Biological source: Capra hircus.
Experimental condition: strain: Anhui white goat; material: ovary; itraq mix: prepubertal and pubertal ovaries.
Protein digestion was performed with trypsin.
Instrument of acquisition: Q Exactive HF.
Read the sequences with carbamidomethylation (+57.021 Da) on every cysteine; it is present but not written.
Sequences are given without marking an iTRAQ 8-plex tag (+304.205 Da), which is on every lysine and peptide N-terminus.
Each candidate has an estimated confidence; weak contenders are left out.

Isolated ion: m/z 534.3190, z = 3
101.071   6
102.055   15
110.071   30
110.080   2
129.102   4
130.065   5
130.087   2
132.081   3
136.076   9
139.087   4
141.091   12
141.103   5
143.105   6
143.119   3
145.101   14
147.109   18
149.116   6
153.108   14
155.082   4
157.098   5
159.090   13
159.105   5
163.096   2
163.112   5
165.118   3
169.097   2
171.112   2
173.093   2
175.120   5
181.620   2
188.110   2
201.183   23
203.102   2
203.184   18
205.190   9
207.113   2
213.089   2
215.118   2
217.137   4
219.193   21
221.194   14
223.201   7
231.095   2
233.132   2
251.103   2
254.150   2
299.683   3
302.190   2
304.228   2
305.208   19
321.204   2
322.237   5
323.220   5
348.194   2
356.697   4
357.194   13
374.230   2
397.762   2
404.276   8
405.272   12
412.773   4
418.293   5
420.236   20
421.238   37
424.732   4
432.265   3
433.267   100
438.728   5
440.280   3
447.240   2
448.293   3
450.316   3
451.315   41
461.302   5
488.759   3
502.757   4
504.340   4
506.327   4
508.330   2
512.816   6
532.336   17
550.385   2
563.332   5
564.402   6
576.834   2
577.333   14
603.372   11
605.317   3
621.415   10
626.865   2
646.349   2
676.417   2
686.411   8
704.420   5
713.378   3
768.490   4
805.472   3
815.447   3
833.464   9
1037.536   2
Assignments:
y1	451.32
y2	564.40
y3	621.42
y4	768.49
b1	433.27
b2	532.34
b3	603.37
b4	704.42
b5	833.46
b7	1037.54
b4-18	686.41
b5-18	815.45
a1	405.27
a2	504.34
imm. Q	101.07
imm. E	102.06
intact tag	305.21
Shortlist:
1. QVATEFGLK (very high)
Formula: C59[13C]14H121N17[15N]2O20
Monoisotopic mass: 1599.9446 Da
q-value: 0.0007
Residues the ladder does not order: none